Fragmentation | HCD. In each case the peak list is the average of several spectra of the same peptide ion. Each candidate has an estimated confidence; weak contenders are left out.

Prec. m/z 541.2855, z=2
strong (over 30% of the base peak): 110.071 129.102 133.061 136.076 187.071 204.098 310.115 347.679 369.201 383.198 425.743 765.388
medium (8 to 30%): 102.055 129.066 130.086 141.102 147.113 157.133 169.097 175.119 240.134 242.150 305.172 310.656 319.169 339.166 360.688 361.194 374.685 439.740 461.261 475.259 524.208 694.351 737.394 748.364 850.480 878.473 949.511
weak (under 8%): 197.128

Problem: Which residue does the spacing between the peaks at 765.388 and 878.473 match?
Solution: Between the peaks lies a gap of 113.085, matching leucine or isoleucine (L/I), for which the residue mass is 113.084.

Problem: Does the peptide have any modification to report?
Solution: None.

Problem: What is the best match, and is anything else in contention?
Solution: KLEEHGALAN
Assignment confidence: 99%

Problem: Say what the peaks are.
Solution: 102.055 -> imm. E; 110.071 -> imm. H; 129.066 -> int(GA); 133.061 -> y1; 187.071 -> y2-NH3; 204.098 -> y2; 242.150 -> int(GAL); 310.656 -> b5-NH3 2+; 319.169 -> b5 2+; 339.166 -> b6-NH3 2+; 347.679 -> b6 2+; 374.685 -> b7-NH3 2+; 383.198 -> b7 2+; 439.740 -> b8 2+; 475.259 -> b9 2+; 694.351 -> b6; 737.394 -> a7; 748.364 -> b7-NH3; 765.388 -> b7; 850.480 -> a8; 878.473 -> b8; 949.511 -> b9

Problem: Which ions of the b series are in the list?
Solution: b5, b6, b7, b8 and b9.